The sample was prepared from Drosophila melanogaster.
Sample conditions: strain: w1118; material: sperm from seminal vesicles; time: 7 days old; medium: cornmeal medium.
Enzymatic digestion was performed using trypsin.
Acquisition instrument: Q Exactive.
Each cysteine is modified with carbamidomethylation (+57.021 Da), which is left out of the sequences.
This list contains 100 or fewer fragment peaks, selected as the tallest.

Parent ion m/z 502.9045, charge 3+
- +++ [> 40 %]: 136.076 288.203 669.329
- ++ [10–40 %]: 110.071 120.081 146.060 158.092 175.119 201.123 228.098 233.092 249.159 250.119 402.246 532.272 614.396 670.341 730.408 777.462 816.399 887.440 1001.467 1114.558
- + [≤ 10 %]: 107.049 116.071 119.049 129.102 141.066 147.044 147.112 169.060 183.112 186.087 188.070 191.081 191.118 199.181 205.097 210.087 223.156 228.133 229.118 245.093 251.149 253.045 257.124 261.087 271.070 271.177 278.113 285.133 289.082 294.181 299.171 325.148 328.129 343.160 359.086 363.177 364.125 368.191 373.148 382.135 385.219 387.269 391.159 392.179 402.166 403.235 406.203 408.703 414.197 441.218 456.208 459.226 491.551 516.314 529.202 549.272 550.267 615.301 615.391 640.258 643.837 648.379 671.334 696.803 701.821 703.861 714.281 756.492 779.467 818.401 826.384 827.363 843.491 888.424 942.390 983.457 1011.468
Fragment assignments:
175.119 → y1
288.203 → y2
403.235 → y3
532.272 → y4
669.329 → y5
816.399 → y6
408.703 → y6 2+
887.440 → y7
1001.467 → y8
1114.558 → y9
615.301 → y10 2+
278.113 → b2
158.092 → y1-NH3
271.177 → y2-NH3
385.219 → y3-H2O
983.457 → y8-H2O
549.272 → y9-NH3 2+
261.087 → b2-NH3
250.119 → a2
186.087 → NA internal
201.123 → DL-CO internal
228.133 → LN internal
229.118 → DL internal
285.133 → FH internal
299.171 → LNA internal
343.160 → DLN internal
364.125 → HED-H2O internal
382.135 → HED internal
392.179 → YDL internal
414.197 → DLNA internal
529.202 → FHED internal
110.071 → immonium H
120.081 → immonium F
136.076 → immonium Y
Rank 1: NYDLNAFHEDLR, 0.99
Mods: none | Formula: C66H95N19O22 | Error: +1.2 ppm | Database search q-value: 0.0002 | Source protein: Dynein heavy chain at 16F (Dhc16F, Q9VWZ3) | Residues: 2411-2422 | Neutral mass: 1505.692 Da | Residues the ladder does not order: N1-Y2